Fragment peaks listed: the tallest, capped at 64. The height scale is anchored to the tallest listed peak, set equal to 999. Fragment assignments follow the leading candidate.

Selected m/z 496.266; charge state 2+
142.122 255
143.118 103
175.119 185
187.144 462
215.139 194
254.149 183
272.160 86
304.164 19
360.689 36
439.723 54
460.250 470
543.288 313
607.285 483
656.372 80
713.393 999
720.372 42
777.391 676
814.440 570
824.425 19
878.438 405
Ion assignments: y1 +R at 175.119; y2 +E at 304.164; y4 +GV at 460.250; y5 +M[+15.9949] at 607.285; y6 +L at 720.372; y6++ at 360.689; y7 +G at 777.391; y8 +T at 878.438; y8++ at 439.723; b2 +IT at 215.139; b3 +G at 272.160; y5-CH4SO at 543.288; y6-CH4SO at 656.372; y7-CH4SO at 713.393; y8-CH4SO at 814.440; b3-H2O at 254.149; a2 at 187.144
Rank 1: ITGLM[+15.9949]GVER
Assignment confidence: 0.99
Close rivals: none in contention
Modifications: oxidation on M5; Chemical formula: C41H74N12O14S; Calculated monoisotopic mass: 990.5168 Da; Matched intensity: 93%; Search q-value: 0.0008; Measured neutral mass: 990.517 Da; Stretches of unproven order: G6-V7

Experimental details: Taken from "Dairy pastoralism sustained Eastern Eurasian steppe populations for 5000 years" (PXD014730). Sample conditions: organism: Homo sapiens (ancient); material: dental calculus; extract: demineralized, SP3 protein extraction. The digesting enzyme was trypsin. Acquired on Q Exactive.